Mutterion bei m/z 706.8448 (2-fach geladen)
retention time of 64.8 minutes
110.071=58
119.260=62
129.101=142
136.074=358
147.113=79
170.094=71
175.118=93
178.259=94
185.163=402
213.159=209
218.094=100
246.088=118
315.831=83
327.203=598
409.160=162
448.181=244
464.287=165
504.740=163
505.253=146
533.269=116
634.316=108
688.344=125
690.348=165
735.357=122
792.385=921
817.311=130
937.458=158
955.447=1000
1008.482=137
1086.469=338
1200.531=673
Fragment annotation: 955.447 -> y8, 792.385 -> y7, 1200.531 -> y10, 327.203 -> b3, 185.163 -> a2, 136.074 -> immonium Y, 213.159 -> b2, 735.357 -> y6, 533.269 -> y4, 634.316 -> y5, 175.118 -> y1
Rank 1: IVNMYGTTETQR (almost certain)
Elemental formula: C59H97N17O21S; Monoisotopic mass: 1411.6766 Da; Error: -1.1 ppm; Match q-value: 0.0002; Order not fixed by the main ion series: I1-V2, E9-Q11

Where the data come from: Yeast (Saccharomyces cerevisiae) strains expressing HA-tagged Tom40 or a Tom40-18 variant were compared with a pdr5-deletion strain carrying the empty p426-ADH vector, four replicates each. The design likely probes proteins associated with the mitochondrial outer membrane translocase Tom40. Sample details: organism: Saccharomyces cerevisiae. Proteins were digested with trypsin. Precursors were fragmented using HCD.